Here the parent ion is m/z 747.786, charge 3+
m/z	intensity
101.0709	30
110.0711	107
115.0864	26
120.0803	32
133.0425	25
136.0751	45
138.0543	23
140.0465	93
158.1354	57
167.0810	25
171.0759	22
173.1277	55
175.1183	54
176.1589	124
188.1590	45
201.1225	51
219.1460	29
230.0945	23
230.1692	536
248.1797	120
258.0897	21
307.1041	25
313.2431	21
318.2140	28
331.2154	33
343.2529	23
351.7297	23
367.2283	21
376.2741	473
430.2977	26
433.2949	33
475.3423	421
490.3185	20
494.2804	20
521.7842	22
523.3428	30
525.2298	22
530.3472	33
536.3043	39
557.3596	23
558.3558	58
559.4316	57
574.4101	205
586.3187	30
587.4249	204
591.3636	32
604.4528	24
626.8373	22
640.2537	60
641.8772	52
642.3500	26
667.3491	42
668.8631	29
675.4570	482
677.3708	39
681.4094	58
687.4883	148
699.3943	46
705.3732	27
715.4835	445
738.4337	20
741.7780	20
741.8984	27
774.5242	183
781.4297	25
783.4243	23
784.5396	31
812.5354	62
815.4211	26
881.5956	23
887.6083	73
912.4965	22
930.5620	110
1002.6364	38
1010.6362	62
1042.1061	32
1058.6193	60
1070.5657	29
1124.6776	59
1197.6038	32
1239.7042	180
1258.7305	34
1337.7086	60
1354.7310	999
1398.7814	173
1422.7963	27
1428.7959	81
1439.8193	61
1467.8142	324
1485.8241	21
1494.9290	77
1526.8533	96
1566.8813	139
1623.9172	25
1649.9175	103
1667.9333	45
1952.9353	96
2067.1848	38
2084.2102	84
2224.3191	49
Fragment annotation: 1354.73 b8, 230.17 tag ion, 675.46 y4, 376.27 y1, 715.48 b2, 475.34 y2, 1467.81 b9, 574.41 y3, 587.42 b1, 774.52 y5, 1239.70 b7, 687.49 a2, 1566.88 b10, 1649.92 b11-H2O, 1526.85 y12, 887.61 y6, 1010.64 b5, 812.54 b3, 1439.82 a9, 640.25 int(PPTNDD), 1337.71 b8-NH3, 1124.68 b6, 559.43 a1, 173.13 int(VT-CO), 201.12 int(VT), 1667.93 b11, 1002.64 y7, 784.54 a3, 101.07 Q immonium, 668.86 b8-H2O^2, 525.23 int(PPTND), 741.78 prec-H2O^3
Peptide call: [+229.1629]-K[+229.1629]QPPTNDDLVTVVK[+229.1629], 0.99
PTMs: a TMT 6/10/11-plex tag on the N-terminus, a TMT 6/10/11-plex tag on K1 and a TMT 6/10/11-plex tag on K14
Elemental formula: C92[13C]12H176N21[15N]3O29
Monoisotopic mass: 2240.3349 Da
Bond coverage: 12 of 13
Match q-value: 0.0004
From protein: Protein DEK (NEMVEDRAFT_v1g48067, A7SFQ3)
Neutral mass: 2240.336 Da
Order taken from the database: P4-T5

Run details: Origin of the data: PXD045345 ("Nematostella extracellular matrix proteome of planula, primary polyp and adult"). The sample is from Nematostella vectensis. Sample conditions: material: decellularized mesoglea (extracellular matrix). Peptides were produced with trypsin as the protease. Which instrument? Q Exactive.